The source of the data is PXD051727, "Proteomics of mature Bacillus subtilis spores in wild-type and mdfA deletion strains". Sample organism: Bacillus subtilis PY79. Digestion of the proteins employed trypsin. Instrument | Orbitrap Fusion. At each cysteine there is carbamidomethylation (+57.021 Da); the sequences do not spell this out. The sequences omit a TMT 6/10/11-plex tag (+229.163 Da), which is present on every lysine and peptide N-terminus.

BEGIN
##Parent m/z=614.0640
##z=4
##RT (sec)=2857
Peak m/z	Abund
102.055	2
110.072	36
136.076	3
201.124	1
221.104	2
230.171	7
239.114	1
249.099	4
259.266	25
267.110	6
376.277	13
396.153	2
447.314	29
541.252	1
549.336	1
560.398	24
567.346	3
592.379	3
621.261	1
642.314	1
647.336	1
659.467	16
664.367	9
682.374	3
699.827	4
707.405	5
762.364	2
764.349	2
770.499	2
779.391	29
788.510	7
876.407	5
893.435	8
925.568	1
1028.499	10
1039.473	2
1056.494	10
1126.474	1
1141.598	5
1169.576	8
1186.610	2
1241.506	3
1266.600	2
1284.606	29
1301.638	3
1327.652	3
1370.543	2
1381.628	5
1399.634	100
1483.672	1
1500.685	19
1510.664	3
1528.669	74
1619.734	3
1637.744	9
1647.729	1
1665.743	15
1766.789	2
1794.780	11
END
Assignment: YRDN(+0.98)NYLDDEHEVIAK, probability 98%
Modified residues: deamidation on N4; Elemental formula: C102[13C]8H167N25[15N]2O36; Mass error: -0.3 ppm; Backbone bonds with an ion: 14 of 15; Organism: Bacillus subtilis
Peak assignments: {"102.055": "imm(E)", "110.072": "imm(H)", "136.076": "imm(Y)", "230.171": "whole tag", "239.114": "EH-CO internal", "249.099": "EH-H2O internal", "267.110": "EH internal", "376.277": "y1", "396.153": "EHE internal", "447.314": "y2", "549.336": "b2", "560.398": "y3", "647.336": "b3-NH3", "659.467": "y4", "664.367": "b3", "762.364": "b4-NH3", "770.499": "y5-H2O", "779.391": "b4", "788.510": "y5", "876.407": "b5-NH3", "893.435": "b5", "925.568": "y6", "1028.499": "a6", "1056.494": "b6", "1169.576": "b7", "1266.600": "b8-H2O", "1284.606": "b8", "1381.628": "b9-H2O", "1399.634": "b9", "1500.685": "a10", "1510.664": "b10-H2O", "1528.669": "b10", "1637.744": "a11", "1647.729": "b11-H2O", "1665.743": "b11", "1766.789": "a12", "1794.780": "b12"}